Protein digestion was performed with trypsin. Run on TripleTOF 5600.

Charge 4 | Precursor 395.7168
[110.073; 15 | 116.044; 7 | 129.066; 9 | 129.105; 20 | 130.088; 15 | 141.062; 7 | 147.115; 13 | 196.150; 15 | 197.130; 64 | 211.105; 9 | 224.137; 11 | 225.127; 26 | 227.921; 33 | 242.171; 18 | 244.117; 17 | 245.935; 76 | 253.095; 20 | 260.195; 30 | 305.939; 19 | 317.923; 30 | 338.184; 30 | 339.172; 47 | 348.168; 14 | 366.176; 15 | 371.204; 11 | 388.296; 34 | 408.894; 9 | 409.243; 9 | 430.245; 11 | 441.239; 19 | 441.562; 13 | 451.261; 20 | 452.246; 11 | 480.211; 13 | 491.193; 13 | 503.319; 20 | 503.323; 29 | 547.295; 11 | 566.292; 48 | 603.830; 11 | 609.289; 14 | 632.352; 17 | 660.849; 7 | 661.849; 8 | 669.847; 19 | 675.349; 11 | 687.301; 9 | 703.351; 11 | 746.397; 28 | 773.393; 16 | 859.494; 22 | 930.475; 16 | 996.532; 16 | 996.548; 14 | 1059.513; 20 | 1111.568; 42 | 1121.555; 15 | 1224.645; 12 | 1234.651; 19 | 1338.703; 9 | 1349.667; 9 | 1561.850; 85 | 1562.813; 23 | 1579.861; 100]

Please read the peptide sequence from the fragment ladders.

Given a precursor m/z of 395.7168 and a charge of 4+, the neutral mass equals 1578.838 Da.

y series read C-terminus first; origin at water plus a proton (19.018):
y1 147.115: +128.097 = K
y2 260.195: +113.080 = L/I
y3 388.296: +128.101 = K
y4 503.319: +115.023 = D
y5 632.352: +129.033 = E
y6 746.397: +114.045 = N
y7 859.494: +113.097 = L/I
y8 996.548: +137.054 = H
y9 1111.568: +115.020 = D
y10 1224.645: +113.077 = L/I
y11 1338.703: +114.058 = N
The whole peptide (MH+) lies 241.14 above the last y ion, matching a gap consistent with L/I + Q

These singly charged ions give only part of the sequence: <241.14>NLDHLNEDKLK. I and L are not distinguished.

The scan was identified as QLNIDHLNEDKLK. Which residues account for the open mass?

241.14 = QL (calculated 241.143)
The peptide's calculated mass is 1578.837 Da.

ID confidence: 99%
Peaks accounted for:
147.115  y1
260.195  y2
388.296  y3
503.319  y4
632.352  y5
746.397  y6
859.494  y7
430.245  y7++
996.548  y8
1111.568  y9
1224.645  y10
408.894  y10+++
1338.703  y11
669.847  y11++
130.088  y1-NH3
547.295  y9-H2O++
603.830  y10-H2O++
660.849  y11-H2O++
224.137  b2-H2O
225.127  b2-NH3
338.184  b3-H2O
339.172  b3-NH3
451.261  b4-H2O
452.246  b4-NH3
566.292  b5-H2O
703.351  b6-H2O
930.475  b8-H2O
1059.513  b9-H2O
253.095  internal DH
366.176  internal IDH
110.073  imm. H